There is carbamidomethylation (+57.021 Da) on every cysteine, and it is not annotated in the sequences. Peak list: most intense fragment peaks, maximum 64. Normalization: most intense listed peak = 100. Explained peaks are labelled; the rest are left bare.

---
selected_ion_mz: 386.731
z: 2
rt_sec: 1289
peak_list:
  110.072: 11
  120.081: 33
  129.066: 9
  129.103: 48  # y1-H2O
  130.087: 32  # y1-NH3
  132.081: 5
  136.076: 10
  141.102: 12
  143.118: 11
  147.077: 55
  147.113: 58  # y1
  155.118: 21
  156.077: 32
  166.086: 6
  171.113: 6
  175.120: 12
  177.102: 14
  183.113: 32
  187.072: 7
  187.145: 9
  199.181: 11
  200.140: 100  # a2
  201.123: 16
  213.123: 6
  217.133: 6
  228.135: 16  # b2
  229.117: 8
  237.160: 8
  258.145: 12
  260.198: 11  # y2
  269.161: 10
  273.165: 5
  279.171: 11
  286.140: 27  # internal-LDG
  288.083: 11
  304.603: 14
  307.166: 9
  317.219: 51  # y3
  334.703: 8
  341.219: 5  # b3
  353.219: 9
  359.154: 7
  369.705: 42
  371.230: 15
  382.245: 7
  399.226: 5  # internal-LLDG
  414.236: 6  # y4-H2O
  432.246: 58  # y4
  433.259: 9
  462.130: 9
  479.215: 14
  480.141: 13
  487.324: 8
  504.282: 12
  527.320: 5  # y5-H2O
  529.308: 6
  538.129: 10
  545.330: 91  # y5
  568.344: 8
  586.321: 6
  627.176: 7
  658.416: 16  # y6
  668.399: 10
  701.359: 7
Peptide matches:
1. NLLDGIK 99%
Bonds covered: 6 of 6; From protein: 5'-3' exoribonuclease 1 (XRN1, P22147); Residues: 1089-1095; Species: Saccharomyces cerevisiae; Measured neutral mass: 771.447 Da; Peptide ends: one end was not made by the enzyme

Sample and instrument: Sample origin: Saccharomyces cerevisiae. Digestion enzyme: trypsin. The mass spectrometer used was Q Exactive HF, with HCD as the fragmentation method.